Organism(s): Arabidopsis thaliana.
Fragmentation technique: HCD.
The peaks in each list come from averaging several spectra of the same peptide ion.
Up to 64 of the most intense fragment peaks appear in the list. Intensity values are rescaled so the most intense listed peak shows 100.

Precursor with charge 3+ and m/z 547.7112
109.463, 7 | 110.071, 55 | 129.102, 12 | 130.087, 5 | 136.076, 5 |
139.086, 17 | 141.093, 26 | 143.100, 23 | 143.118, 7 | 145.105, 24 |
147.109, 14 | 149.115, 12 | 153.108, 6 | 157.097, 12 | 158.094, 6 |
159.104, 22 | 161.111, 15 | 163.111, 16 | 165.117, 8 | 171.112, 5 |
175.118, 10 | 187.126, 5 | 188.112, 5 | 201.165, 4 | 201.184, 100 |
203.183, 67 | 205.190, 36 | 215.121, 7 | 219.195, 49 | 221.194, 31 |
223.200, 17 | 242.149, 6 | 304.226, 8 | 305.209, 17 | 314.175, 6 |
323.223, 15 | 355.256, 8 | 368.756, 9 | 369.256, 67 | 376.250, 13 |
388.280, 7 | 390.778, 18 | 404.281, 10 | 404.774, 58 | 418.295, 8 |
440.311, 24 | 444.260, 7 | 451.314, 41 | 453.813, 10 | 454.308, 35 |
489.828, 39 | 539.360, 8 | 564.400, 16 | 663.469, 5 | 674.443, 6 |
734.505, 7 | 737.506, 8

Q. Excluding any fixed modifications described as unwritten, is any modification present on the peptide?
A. Yes, the peptide has an iTRAQ 8-plex tag on the N-terminus, an iTRAQ 8-plex tag on K1 and an iTRAQ 8-plex tag on K7.

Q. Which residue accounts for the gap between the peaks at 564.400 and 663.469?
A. Taking the difference yields 99.069, in agreement with valine (V), residue mass 99.068.

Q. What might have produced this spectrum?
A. (itraq8)-K(itraq8)AVAVLK(itraq8) 99%

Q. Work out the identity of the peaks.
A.
m/z 242.15: int AVA
m/z 305.21: intact tag
m/z 369.26: b1²⁺
m/z 404.77: b2²⁺
m/z 451.31: y1
m/z 454.31: b3²⁺
m/z 489.83: b4²⁺
m/z 539.36: b5²⁺
m/z 564.40: y2
m/z 663.47: y3
m/z 734.51: y4
m/z 737.51: b1